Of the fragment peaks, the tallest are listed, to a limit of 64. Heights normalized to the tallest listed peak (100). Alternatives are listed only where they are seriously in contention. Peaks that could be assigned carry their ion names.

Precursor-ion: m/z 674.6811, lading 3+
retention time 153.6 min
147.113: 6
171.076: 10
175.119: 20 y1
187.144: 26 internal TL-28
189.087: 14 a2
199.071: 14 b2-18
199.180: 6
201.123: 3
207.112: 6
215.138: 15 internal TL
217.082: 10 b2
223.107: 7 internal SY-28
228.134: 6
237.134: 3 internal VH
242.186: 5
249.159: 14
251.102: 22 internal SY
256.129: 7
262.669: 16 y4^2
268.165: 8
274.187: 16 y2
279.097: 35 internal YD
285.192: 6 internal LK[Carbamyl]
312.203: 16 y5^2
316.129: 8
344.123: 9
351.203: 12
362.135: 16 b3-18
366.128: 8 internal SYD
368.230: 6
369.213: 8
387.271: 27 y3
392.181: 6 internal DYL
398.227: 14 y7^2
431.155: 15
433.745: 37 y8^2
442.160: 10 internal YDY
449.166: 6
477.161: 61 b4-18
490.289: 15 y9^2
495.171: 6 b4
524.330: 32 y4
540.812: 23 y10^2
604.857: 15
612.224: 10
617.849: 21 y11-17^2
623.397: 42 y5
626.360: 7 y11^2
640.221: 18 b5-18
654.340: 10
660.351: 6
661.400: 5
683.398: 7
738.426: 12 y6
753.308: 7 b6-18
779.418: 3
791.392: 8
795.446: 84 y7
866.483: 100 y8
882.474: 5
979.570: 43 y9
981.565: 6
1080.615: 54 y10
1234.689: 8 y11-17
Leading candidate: ESYDYLK[Carbamyl]TLAGDVHIVR - 0.99
Mods: carbamylation on K7; Elemental formula: C90H140N24O29; Precursor error: -0.2 ppm; Cleavages seen: 13 of 16; Source protein: Vacuolar protein sorting-associated protein 29 (VPS29, Q9UBQ0); Position in protein: 44-60; Protein's organism: Homo sapiens; Stretches of unproven order: E1-S2, Y3-D4, Y5-L6

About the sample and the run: The sample comes from Homo sapiens. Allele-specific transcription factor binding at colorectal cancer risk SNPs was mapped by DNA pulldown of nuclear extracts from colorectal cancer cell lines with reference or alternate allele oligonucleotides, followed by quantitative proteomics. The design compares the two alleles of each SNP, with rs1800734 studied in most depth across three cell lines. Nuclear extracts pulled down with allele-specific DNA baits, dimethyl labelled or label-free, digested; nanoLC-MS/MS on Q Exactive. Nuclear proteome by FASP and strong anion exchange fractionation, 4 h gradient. Conditions of this sample: strain: LoVo. The protease used was trypsin. Fragmentation was done with HCD.